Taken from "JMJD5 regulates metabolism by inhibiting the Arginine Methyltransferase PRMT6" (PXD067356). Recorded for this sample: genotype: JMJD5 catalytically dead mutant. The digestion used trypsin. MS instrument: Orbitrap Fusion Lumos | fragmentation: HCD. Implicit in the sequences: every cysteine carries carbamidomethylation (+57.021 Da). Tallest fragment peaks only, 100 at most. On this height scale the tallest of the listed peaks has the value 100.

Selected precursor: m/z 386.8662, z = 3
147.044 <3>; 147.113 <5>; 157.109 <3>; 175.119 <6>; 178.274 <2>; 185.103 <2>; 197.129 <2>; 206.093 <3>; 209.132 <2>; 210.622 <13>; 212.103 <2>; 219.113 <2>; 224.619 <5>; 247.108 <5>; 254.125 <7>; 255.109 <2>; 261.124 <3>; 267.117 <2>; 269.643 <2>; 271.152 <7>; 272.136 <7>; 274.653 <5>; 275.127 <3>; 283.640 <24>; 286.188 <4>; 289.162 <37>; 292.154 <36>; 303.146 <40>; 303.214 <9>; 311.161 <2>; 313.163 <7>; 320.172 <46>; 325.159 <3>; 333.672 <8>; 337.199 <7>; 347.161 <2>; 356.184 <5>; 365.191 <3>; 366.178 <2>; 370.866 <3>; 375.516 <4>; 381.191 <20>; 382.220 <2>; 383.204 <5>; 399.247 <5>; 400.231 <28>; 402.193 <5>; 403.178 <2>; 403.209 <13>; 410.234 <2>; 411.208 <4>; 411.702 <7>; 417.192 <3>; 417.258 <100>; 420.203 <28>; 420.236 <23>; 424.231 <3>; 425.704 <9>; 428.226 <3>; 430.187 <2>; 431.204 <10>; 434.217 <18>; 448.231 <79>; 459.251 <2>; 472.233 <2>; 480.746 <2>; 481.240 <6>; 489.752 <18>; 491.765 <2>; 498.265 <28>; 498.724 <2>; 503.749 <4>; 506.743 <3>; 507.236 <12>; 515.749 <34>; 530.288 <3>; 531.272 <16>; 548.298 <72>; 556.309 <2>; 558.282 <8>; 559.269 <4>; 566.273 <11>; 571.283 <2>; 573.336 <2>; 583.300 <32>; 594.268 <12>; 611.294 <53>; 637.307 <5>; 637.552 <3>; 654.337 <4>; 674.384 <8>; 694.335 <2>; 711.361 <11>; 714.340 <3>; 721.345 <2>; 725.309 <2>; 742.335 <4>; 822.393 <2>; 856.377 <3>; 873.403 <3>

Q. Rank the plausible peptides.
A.
  YRQYMNRK (99%)

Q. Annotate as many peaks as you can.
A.
417.258	y3
448.231	b3
548.298	y4
611.294	b4
320.172	b2
303.146	b2-NH3
583.300	a4
498.265	y7²⁺
400.231	y3-NH3
420.236	a3
381.191	precursor-NH3³⁺
489.752	y7-NH3²⁺
531.272	y4-NH3
594.268	b4-NH3
711.361	y5
431.204	b3-NH3
303.214	y2
411.702	y6-NH3²⁺
271.152	int(NR)
224.619	b3²⁺
147.113	y1
274.653	y4²⁺
399.247	y3-H2O
356.184	y5²⁺
402.193	int(MNR)
286.188	y2-NH3
742.335	b5
714.340	a5
530.288	y4-H2O
856.377	b6
506.743	b7²⁺
822.393	y6-NH3
209.132	y3²⁺
694.335	y5-NH3
725.309	b5-NH3

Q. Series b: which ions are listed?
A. b2, b3, b4, b5, b6 and b7.

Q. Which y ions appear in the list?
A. y1, y2, y3, y4, y5 and y7.

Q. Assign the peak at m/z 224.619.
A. The identity of the m/z 224.619 peak is b3²⁺: the first 3 residues (YRQ), charge 2+.